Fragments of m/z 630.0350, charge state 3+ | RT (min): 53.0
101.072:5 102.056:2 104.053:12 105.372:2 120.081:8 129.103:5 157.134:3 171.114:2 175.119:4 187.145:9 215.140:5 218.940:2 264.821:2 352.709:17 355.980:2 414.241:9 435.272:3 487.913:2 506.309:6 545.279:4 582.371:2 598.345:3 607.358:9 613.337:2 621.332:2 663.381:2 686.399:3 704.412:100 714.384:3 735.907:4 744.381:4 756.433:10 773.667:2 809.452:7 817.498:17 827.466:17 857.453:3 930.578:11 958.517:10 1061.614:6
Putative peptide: TLQAITGAAMLLPTALFR [0.99]
Elemental formula: C86H146N22O23S
Precursor error: +9.5 ppm
Bonds covered: 11 of 17
Taxon: Nitratidesulfovibrio vulgaris
Observed mass: 1887.083 Da
Residues whose order the peaks leave open: T1-L2, Q3-A4, I5-A8, L16-F17
Fragment annotation:
ion	m/z
y6	704.412
b9	827.466
y6++	352.709
y7	817.498
M immonium	104.053
y8	930.578
b8	756.433
b10	958.517
b4	414.241
a2	187.145
y5	607.358
F immonium	120.081
b9-H2O	809.452
y9	1061.614
y4	506.309
b2	215.140
Q immonium	101.072
y1	175.119
y3	435.272
y6-H2O	686.399

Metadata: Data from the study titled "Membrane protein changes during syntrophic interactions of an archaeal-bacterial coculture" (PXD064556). The study covers Nitratidesulfovibrio vulgaris str. Hildenborough and Methanococcus maripaludis S2. Conditions of this sample: material: whole cells; medium: CCMA medium, anaerobic, 37 °C; time: stationary phase. The digesting enzyme was trypsin. MS instrument: Orbitrap Exploris 480 | fragmentation: HCD.